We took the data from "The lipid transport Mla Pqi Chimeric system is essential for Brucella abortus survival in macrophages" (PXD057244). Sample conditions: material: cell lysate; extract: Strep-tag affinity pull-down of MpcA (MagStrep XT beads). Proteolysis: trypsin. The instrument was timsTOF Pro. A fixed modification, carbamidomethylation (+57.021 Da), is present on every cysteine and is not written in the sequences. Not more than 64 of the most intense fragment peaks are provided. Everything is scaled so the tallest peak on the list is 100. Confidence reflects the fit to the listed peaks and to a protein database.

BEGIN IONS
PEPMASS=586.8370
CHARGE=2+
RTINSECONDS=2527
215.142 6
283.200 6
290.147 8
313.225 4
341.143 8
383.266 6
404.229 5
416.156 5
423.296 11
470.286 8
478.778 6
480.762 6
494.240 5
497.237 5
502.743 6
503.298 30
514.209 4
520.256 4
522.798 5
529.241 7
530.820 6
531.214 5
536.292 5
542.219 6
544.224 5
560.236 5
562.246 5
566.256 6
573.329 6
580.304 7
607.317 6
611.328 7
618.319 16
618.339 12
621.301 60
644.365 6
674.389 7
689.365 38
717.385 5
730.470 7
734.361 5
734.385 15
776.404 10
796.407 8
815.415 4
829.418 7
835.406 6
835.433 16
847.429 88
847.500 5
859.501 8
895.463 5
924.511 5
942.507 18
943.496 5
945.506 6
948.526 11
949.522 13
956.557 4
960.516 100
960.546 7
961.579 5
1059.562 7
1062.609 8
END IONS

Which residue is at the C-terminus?
K (lysine).

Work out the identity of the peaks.
y4 = 503.298, y5 +D = 618.319, y6 +A = 689.365, y8 +GT = 847.429, y9 +L = 960.516, y9^2 = 480.762, b4 = 383.266, y8-H2O = 829.418, y9-H2O = 942.507, y9-NH3 = 943.496, b9-H2O = 895.463

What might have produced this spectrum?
{"LVLGTADGWLK": "high, 99%"}

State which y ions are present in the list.
y4, y5, y6, y8 and y9.

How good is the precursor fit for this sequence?
The calculated value is m/z 586.8373, and the resulting error is -0.6 ppm.

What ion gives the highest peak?
Ion y9 is the peak at m/z 960.516: the last 9 residues (LGTADGWLK), charge 1+.